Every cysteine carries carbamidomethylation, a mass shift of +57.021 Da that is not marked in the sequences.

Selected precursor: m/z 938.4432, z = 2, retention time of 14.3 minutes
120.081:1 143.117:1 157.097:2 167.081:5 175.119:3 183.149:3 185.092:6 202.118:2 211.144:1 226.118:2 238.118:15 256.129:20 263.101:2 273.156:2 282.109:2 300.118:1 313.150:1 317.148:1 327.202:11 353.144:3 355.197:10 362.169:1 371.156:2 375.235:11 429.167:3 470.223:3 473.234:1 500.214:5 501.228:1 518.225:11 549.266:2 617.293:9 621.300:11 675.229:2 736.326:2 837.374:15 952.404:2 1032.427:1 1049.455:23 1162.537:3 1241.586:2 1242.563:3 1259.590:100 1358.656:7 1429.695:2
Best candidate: FDPSAVPLPDTDMDSLR, probability 0.99
Modifications: none; Formula: C81H126N20O29S; Calculated mass: 1874.8720 Da; Explained intensity: 89%
Fragment assignments:
  1259.590 y11
  1049.455 y9
  256.129 internal-PSA
  238.118 internal-PSA-H2O
  837.374 y7
  621.300 y5
  375.235 y3
  518.225 b5
  355.197 internal-PSAV
  617.293 b6
  1358.656 y12
  185.092 internal-PS
  167.081 internal-PS-H2O
  500.214 b5-H2O
  175.119 y1
  183.149 internal-PL-CO
  1162.537 y10
  1242.563 y11-NH3
  1241.586 y11-H2O
  1429.695 y13
  263.101 b2
  675.229 internal-PDTDMD
  371.156 internal-DPSA
  952.404 y8
  282.109 internal-DPS-H2O
  736.326 y6
  157.097 internal-PS-CO
  1032.427 y9-NH3
  211.144 internal-PL
  300.118 internal-DPS
  120.081 imm F
  473.234 y4-NH3

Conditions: Sample conditions: material: cells. Enzymatic digestion was performed using trypsin. Instrument of acquisition: Orbitrap Fusion Lumos.